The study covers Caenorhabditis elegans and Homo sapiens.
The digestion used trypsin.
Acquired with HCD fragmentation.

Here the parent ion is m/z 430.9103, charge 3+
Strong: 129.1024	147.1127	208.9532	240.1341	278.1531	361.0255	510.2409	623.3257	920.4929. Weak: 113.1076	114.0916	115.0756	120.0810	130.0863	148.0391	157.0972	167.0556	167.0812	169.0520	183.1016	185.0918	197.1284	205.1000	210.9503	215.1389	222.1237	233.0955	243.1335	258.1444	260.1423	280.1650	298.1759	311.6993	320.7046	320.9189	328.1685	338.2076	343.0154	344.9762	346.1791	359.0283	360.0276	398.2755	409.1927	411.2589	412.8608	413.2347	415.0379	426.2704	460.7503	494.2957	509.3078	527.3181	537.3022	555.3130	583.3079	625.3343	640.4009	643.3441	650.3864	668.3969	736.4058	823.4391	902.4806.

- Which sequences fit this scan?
  IEKPSLLTMMK
Confidence: 99%

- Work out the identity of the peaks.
  129.10 (y1-H2O) | 130.09 (y1-NH3) | 147.11 (y1) | 205.10 (y3^2) | 215.14 (a2) | 243.13 (b2) | 260.14 (y2-H2O) | 278.15 (y2) | 280.17 (int. PSL-H2O) | 298.18 (int. PSL) | 328.17 (int. LTM-H2O) | 346.18 (int. LTM) | 409.19 (y3) | 411.26 (int. PSLL) | 426.27 (int. KPSL) | 460.75 (y8^2) | 510.24 (y4) | 527.32 (a5) | 537.30 (b5-H2O) | 555.31 (b5) | 623.33 (y5) | 640.40 (a6) | 643.34 (int. PSLLTM) | 650.39 (b6-H2O) | 668.40 (b6) | 736.41 (y6) | 823.44 (y7) | 902.48 (y8-H2O) | 920.49 (y8)

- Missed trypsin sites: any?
  None present.

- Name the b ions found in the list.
  b2, b5 and b6.

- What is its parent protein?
  Protein S100-A7A (S100A7A, Q86SG5, Homo sapiens), residues 27 to 37 (not unique: other genes encoding it, 1).

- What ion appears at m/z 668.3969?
  The peak at m/z 668.3969 is assigned to b6, which represents the first 6 residues (IEKPSL), charge 1+.